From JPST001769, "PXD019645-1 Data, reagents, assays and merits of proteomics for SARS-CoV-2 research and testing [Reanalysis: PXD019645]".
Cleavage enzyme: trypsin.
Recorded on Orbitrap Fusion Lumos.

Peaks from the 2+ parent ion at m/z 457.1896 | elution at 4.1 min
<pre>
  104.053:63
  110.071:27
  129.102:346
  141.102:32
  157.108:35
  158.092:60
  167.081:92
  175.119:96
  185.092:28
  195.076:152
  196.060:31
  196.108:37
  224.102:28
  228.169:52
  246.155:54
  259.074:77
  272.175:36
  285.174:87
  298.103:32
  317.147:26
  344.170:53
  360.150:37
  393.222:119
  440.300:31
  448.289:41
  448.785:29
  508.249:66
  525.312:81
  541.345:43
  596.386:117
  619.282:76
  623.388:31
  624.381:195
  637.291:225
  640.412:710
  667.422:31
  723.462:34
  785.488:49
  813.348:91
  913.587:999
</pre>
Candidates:
- EM[+15.9949]EDFAR	very strong
PTMs: oxidation on M2 | Calculated mass: 912.3647 Da | Share of listed intensity explained: 20% | Bond coverage: 5 of 6 | Neutral mass: 912.365 Da
Fragment annotation: 104.053 is M immonium, 157.108 is y1-18, 158.092 is y1-17, 175.119 is y1, 246.155 is y2, 259.074 is b2-18, 393.222 is y3, 508.249 is y4, 619.282 is y5-18, 637.291 is y5